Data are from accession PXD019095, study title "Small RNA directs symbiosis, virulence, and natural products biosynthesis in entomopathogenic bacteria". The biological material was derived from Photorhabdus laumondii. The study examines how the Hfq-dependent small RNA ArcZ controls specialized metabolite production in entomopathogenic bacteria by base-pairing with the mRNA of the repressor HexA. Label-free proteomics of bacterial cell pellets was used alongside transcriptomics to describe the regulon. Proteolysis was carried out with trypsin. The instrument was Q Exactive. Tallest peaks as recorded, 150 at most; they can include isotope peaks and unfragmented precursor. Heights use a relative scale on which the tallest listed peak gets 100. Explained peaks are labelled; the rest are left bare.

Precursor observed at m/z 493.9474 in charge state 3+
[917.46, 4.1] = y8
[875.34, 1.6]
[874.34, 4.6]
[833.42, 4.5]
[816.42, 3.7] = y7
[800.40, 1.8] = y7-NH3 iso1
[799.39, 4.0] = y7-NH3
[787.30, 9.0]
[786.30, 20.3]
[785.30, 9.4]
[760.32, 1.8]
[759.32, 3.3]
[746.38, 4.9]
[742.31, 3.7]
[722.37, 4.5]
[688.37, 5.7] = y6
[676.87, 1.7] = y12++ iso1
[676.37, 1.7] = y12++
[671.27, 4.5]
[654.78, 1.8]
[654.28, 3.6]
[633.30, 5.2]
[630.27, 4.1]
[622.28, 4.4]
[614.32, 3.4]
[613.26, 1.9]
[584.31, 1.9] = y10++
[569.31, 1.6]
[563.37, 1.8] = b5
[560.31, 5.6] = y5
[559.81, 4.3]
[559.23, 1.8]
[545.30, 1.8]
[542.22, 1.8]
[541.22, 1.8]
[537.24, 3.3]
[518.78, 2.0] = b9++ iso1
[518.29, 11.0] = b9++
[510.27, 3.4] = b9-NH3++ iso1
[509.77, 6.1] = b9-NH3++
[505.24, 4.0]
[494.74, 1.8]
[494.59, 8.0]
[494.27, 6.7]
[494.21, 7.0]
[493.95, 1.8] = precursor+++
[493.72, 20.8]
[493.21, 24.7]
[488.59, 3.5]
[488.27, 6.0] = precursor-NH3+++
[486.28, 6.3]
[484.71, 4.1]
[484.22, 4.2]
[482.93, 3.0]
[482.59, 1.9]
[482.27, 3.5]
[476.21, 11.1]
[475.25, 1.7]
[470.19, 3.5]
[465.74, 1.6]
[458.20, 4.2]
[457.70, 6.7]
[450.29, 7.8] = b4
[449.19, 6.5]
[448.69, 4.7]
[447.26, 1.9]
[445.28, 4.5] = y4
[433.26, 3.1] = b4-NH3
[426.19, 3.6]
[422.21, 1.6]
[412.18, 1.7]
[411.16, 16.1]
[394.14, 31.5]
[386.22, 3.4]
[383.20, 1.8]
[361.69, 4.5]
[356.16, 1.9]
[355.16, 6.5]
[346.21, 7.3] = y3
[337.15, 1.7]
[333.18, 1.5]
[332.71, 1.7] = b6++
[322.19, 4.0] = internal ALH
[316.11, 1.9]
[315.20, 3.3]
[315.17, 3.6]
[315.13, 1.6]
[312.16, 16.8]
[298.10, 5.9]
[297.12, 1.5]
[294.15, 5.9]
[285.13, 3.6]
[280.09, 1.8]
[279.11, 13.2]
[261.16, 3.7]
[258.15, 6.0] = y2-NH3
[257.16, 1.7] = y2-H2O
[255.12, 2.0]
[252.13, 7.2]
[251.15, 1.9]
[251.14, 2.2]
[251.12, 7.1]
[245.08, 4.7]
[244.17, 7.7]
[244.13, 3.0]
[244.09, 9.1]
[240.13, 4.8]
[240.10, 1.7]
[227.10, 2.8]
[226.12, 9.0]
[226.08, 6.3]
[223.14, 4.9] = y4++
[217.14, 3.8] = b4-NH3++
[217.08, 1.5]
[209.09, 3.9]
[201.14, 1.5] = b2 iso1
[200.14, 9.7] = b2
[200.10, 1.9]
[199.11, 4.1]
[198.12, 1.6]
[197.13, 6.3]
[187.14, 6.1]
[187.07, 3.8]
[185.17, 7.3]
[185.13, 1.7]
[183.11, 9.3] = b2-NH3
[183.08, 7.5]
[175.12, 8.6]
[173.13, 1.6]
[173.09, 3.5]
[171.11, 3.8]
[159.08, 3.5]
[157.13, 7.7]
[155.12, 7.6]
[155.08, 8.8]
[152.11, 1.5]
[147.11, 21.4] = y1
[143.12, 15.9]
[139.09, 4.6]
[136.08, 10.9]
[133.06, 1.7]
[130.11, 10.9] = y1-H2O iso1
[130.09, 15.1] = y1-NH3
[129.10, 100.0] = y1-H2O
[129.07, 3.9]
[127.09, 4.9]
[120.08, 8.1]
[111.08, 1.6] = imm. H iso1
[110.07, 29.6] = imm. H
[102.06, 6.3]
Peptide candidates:
1. KALHLTQQDVAQK | 0.99
Modified residues: none
Formula: C64H110N20O20
Precursor mass error: -0.1 ppm
From protein: Helix-turn-helix domain-containing protein (GPY51_18565, A0A6L9JNC6)
Protein's organism: Photorhabdus laumondii
Measured neutral mass: 1478.820 Da
Residues whose order the peaks leave open: A11-Q12